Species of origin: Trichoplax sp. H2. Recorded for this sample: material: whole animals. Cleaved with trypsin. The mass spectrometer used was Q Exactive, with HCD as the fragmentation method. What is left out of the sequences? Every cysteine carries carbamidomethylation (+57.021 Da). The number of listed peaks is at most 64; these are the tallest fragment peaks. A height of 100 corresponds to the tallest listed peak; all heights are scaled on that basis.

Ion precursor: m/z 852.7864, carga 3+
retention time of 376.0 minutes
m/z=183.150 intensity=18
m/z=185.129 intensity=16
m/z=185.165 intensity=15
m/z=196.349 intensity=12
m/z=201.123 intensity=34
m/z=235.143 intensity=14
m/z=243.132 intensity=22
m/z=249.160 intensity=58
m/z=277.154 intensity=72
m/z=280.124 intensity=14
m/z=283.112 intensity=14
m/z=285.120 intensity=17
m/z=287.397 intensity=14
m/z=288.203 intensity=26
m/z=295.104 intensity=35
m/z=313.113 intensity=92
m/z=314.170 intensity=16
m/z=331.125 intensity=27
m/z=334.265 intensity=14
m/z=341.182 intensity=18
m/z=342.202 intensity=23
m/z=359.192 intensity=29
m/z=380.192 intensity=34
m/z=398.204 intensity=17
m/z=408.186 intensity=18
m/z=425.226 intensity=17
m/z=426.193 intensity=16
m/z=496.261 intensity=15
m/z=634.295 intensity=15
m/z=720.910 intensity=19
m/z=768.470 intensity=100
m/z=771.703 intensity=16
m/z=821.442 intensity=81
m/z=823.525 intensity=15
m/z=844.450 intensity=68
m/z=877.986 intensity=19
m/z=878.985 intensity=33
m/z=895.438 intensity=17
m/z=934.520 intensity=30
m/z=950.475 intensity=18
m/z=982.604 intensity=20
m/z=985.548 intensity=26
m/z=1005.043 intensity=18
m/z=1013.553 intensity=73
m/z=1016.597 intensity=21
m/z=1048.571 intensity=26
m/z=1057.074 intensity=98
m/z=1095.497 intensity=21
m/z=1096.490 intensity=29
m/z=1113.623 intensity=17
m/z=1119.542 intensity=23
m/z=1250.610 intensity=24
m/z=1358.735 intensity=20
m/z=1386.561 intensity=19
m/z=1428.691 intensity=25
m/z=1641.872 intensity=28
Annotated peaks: {"y7": 768.470, "y9": 982.604, "y13++": 720.910, "y15": 1641.872, "y15++": 821.442, "y16++": 877.986, "y17++": 934.520, "y19++": 1013.553, "y20++": 1057.074, "y21++": 1113.623, "b4": 331.125, "y4-NH3++": 201.123, "y5-H2O++": 249.160, "y19-NH3++": 1005.043, "y20-NH3++": 1048.571, "b4-H2O": 313.113, "b5-H2O": 426.193, "b15-H2O": 1428.691, "int(IA)": 185.129, "int(ISGT)": 359.192}
Rank 1: EGGSISGTLISNLCGQTLPRPIASK (0.90)
Modified residues: only the fixed ones | Chemical formula: C108H186N32O37S | Intensity explained: 51% | Bond coverage: 9 of 24 | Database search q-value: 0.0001 | Stretches of unproven order: E1-S4, G7-T8, S11-N12, L13-Q16, T17-L18, P19-K25